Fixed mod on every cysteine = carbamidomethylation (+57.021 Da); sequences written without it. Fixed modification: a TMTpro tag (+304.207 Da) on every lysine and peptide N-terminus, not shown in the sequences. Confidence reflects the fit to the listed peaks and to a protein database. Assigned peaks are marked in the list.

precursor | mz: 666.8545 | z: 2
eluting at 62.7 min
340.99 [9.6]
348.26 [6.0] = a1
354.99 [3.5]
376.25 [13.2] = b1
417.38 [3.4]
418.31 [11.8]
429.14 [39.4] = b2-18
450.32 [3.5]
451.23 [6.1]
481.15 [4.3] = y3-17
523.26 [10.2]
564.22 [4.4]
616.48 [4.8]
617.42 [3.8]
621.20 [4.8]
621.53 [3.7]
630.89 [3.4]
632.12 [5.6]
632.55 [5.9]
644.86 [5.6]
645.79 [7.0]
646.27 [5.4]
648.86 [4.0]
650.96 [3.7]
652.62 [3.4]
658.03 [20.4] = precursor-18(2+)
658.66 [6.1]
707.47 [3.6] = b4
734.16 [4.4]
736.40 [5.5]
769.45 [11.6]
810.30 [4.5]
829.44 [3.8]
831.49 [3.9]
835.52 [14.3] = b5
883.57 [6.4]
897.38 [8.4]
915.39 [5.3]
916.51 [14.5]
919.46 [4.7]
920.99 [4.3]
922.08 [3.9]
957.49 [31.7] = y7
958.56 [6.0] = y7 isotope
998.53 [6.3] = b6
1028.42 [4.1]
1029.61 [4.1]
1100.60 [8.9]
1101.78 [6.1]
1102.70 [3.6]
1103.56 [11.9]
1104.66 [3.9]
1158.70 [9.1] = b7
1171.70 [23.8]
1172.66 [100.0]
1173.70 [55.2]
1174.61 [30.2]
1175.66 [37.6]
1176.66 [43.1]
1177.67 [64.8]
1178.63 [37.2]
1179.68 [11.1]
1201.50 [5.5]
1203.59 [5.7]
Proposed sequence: AAFLQYCR - very likely
PTMs: only the fixed ones
Chemical formula: C54[13C]7H94N14[15N]2O15S
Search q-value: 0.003
Source protein: Nuclear pore complex protein Nup133 (NUP133, Q8WUM0)
Observed mass: 1331.694 Da

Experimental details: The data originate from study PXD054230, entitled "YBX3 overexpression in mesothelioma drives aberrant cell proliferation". Sample source (organism): Homo sapiens. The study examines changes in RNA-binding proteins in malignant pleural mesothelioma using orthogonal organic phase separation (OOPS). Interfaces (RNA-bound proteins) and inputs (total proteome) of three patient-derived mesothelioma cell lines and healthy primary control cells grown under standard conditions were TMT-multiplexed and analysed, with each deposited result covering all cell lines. Experimental condition: material: cultured cells; mixed conditions: mesothelioma patient-derived cell lines 7T, 8T, 13T and healthy primary control cells. Proteolysis was carried out with trypsin. Note that the data were acquired on Orbitrap Fusion Lumos with CID fragmentation. Low-resolution MS/MS; allow 0.5 m/z on fragment masses.